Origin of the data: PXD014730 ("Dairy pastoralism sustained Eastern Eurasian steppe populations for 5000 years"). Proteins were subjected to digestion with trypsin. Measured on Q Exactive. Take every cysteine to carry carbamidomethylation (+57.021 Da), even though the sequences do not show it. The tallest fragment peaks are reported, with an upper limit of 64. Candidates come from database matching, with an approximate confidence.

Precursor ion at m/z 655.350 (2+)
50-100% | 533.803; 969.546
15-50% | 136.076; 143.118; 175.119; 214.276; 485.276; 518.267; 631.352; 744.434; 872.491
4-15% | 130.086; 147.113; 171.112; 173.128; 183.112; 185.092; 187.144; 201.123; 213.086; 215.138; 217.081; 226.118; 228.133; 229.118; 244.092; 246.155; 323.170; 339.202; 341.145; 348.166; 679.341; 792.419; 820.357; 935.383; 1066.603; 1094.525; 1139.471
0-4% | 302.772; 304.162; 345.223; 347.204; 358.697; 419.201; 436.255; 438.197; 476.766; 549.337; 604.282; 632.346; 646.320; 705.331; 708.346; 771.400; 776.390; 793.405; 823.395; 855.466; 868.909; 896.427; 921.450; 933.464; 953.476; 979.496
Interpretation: AGDPPQLIGNATR (99%)
Calculated monoisotopic mass: 1308.6786 Da; Stretches of unproven order: A1-D3, G9-N10, A11-T12
Matched peaks: y10 2+ at 533.803 | y9 at 969.546 | y1 at 175.119 | y5 at 518.267 | y7 at 744.434 | y6 at 631.352 | int(IG-CO) at 143.118 | y9 2+ at 485.276 | y8 at 872.491 | int(PQ) at 226.118 | int(IG) at 171.112 | b3 at 244.092 | y10 at 1066.603 | int(DP-CO) at 185.092 | b4 at 341.145 | int(PPQ) at 323.170 | int(DP) at 213.086 | b7 at 679.341 | int(PQL) at 339.202 | b8 at 792.419 | int(PPQL) at 436.255 | y9-NH3 2+ at 476.766 | y3 at 347.204 | y8-NH3 at 855.466 | b5 at 438.197 | int(PPQLI) at 549.337